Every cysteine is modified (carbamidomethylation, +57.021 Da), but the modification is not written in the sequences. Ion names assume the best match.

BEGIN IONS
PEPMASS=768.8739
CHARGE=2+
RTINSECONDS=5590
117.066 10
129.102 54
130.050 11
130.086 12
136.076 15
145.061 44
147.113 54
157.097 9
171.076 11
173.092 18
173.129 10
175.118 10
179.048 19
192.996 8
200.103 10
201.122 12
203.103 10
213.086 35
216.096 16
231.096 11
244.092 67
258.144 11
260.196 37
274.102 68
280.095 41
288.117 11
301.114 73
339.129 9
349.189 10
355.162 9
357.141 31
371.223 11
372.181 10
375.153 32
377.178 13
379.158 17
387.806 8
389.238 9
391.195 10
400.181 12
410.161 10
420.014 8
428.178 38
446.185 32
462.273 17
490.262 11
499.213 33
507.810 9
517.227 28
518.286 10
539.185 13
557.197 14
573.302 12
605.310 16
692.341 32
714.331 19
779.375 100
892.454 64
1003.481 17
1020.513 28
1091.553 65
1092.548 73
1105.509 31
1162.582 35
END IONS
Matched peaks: 147.113 = y1 +K, 260.196 = y2 +I, 389.238 = y3 +E, 518.286 = y4 +E, 605.310 = y5 +S, 692.341 = y6 +S, 779.375 = y7 +S, 892.454 = y8 +L, 1020.513 = y9 +Q, 1091.553 = y10 +A, 1162.582 = y11 +A, 145.061 = b2 +SG, 274.102 = b3 +E, 375.153 = b4 +T, 446.185 = b5 +A, 517.227 = b6 +A, 129.102 = y1-H2O, 130.086 = y1-NH3, 371.223 = y3-H2O, 1003.481 = y9-NH3, 357.141 = b4-H2O, 428.178 = b5-H2O, 499.213 = b6-H2O, 117.066 = a2, 173.092 = int. TA, 173.129 = int. LS-CO, 200.103 = int. AQ, 201.122 = int. LS, 203.103 = int. ET-CO, 213.086 = int. ET-H2O, 231.096 = int. ET, 288.117 = int. GET, 1092.548 = y10 isotope
Peptide: SGETAAQLSSSEEIK
Estimated probability: 0.99
PTMs: none | Molecular formula: C62H105N17O28 | Precursor mass error: +1.1 ppm | Intensity explained: 66% | Cleavages seen: 13 of 14 | Protein match: Uncharacterized protein (TRIADDRAFT_53777, B3RQ50) | Protein positions: 73-87 | Measured neutral mass: 1535.733 Da | Stretches of unproven order: S1-G2

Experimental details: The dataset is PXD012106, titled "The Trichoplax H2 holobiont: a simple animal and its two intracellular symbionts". This sample is of Trichoplax sp. H2 origin. FASP digestion of pooled Trichoplax (10 or 30 animals), 0.8-3 ug peptide, nanoLC 75 cm C18 column with 460 min gradient, Q Exactive Plus. Sample details: material: whole animals. Protease: trypsin. Fragmentation method: HCD.